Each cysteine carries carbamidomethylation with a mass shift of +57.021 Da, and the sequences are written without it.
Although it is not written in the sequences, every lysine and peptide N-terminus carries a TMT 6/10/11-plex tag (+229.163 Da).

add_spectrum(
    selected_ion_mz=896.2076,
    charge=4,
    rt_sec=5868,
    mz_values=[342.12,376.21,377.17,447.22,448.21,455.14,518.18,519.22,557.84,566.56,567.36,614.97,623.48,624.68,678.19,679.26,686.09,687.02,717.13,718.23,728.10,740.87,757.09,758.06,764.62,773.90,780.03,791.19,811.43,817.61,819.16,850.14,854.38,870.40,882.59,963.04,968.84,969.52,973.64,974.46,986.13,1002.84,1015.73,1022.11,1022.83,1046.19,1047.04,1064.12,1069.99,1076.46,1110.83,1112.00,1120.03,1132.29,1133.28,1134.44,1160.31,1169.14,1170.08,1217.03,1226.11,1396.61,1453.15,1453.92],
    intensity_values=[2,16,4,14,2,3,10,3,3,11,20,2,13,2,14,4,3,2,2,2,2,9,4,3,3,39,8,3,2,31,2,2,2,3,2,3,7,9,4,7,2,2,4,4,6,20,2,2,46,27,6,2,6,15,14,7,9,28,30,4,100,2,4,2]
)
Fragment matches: 376.21 (y1); 447.22 (y2); 518.18 (y3); 678.19 (y4); 791.19 (y5); 1132.29 (y8); 566.56 (y8(2+)); 623.48 (y9(2+)); 1076.46 (b17(2+)); 1169.14 (b19(2+)); 1226.11 (b20(2+)); 1160.31 (b19-H2O(2+) or b19-NH3(2+)); 377.17 (y1 isotope); 448.21 (y2 isotope); 519.22 (y3 isotope); 679.26 (y4 isotope)
Match: SYAEIEQTITLDHSEGFSVLPDELCAAK
Est. probability: 90%
Other contenders: none
Chemical formula: C152[13C]8H251N35[15N]2O53S
Calculated monoisotopic mass: 3580.8013 Da
Intensity explained: 44%
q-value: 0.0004
Protein match: Ankyrin-2 (Ank2, Q8C8R3)
Species: Mus musculus

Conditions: The sample was obtained from Mus musculus. Digestion: trypsin. Fragmentation method: CID. Fragment tolerance: 0.5 m/z.